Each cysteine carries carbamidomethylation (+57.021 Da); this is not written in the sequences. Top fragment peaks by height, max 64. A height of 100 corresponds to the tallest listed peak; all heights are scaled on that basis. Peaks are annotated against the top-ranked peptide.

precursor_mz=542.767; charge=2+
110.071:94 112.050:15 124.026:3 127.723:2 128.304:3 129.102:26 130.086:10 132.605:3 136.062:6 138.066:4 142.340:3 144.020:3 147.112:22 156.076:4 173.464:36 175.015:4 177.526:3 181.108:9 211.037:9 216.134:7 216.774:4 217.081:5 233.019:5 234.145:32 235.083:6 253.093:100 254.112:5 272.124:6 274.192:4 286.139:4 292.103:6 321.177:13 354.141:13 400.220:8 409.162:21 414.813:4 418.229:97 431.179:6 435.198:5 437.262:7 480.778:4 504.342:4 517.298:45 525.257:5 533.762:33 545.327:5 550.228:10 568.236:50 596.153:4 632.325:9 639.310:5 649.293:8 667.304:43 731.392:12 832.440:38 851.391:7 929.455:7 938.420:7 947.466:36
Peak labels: 253.093 = b2 | 418.229 = y4 | 110.071 = immonium H | 568.236 = b5 | 517.298 = y5 | 667.304 = b6 | 832.440 = y8 | 947.466 = y9 | 533.762 = prec-H2O++ | 234.145 = y2 | 129.102 = y1-H2O | 147.112 = y1 | 354.141 = b3 | 321.177 = y3 | 731.392 = y7 | 550.228 = b5-H2O | 130.086 = y1-NH3 | 632.325 = y6 | 649.293 = b6-H2O | 400.220 = y4-H2O | 851.391 = b8 | 929.455 = y9-H2O | 938.420 = b9 | 216.134 = y2-H2O | 235.083 = b2-H2O | 272.124 = internal-PSS | 431.179 = internal-DTVD | 639.310 = a6 | 254.112 = internal-PSS-H2O | 217.081 = internal-DT | 435.198 = b4-H2O
Rank 1: HDTVDVPSSK, probability 99%
Mods: none; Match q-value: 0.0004; Observed mass: 1083.519 Da; Residues the ladder does not order: none

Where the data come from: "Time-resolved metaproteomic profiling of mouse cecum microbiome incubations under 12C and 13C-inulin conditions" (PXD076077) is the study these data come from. Peptides were generated by digestion with trypsin. Mass spectrometer Orbitrap Fusion, fragmentation HCD.